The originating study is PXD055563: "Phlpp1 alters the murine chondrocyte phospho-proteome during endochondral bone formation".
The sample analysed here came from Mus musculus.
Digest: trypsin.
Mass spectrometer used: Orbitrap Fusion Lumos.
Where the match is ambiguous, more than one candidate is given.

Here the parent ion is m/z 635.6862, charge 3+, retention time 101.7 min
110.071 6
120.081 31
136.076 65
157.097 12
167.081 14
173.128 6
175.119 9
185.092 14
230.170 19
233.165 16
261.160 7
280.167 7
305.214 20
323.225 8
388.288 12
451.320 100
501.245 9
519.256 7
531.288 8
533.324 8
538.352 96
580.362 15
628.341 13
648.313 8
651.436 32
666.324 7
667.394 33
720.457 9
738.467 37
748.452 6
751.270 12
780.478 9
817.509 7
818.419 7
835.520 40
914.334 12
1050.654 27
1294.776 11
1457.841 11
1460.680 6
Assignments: 451.320 y1 +K[TMTpro] | 538.352 y2 +S | 651.436 y3 +L | 738.467 y4 +S | 835.520 y5 +P | 261.160 b2 +FL | 519.256 b6 | 666.324 b7 +F | 720.457 y4-H2O | 817.509 y5-H2O | 501.245 b6-H2O | 648.313 b7-H2O | 818.419 b9-H2O | 233.165 a2 | 157.097 internal-PS-CO | 167.081 internal-PS-H2O | 185.092 internal-PS | 120.081 immonium F | 136.076 immonium Y | 305.214 intact tag
Putative peptide: FLGSGGFIGYAPSLSK[TMTpro]
Conf.: 99%
Other possibilities: none
Elemental formula: C84[13C]7H138N18[15N]2O24 | Theoretical neutral mass: 1904.0368 Da | Bond coverage: 8 of 15 | Neutral mass: 1904.037 Da | Stretches of unproven order: F1-L2, G3-G6, I8-A11